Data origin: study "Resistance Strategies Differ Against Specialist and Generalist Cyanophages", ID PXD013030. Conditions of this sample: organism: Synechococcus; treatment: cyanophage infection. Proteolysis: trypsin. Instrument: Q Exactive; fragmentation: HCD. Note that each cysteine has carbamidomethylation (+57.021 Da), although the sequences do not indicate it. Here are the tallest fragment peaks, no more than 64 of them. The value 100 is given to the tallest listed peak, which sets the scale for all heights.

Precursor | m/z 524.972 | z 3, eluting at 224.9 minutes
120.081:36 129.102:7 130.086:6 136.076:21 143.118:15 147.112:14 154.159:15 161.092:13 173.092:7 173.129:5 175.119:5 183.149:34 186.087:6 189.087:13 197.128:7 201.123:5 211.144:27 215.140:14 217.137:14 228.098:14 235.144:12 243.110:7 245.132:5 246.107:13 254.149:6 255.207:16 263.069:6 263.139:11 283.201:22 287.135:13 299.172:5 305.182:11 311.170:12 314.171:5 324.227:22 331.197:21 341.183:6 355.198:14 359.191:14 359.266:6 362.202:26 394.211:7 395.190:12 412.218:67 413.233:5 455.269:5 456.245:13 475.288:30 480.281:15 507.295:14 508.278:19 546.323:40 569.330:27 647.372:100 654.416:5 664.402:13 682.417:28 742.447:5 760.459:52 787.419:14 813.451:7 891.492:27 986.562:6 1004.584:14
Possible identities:
  TSGIPILMLTALGGTK 0.99
Modified residues: none
Monoisotopic mass: 1571.8957 Da
Measured neutral mass: 1571.894 Da
Order not shown by the fragments: T1-S2, G14-T15
Fragment ions: y1-H2O = 129.10, y1-NH3 = 130.09, y1 = 147.11, a2 = 161.09, y4-NH3 2+ = 173.09, int(IP-CO) = 183.15, b2 = 189.09, int(LT-H2O) = 197.13, int(IP) = 211.14, int(LT) = 215.14, int(LM-CO) = 217.14, b3-H2O = 228.10, int(LM) = 245.13, b3 = 246.11, int(ALGG) = 299.17, y3 = 305.18, int(IPI) = 324.23, a4 = 331.20, b4-H2O = 341.18, int(SGIP) = 355.20, b4 = 359.19, y4 = 362.20, int(PILM) = 455.27, b5 = 456.25, y5 = 475.29, y6 = 546.32, b6 = 569.33, y7 = 647.37, a7 = 654.42, y13 2+ = 664.40, b7 = 682.42, y8-H2O = 742.45, y8 = 760.46, b8 = 813.45, y9 = 891.49, y10-H2O = 986.56, y10 = 1004.58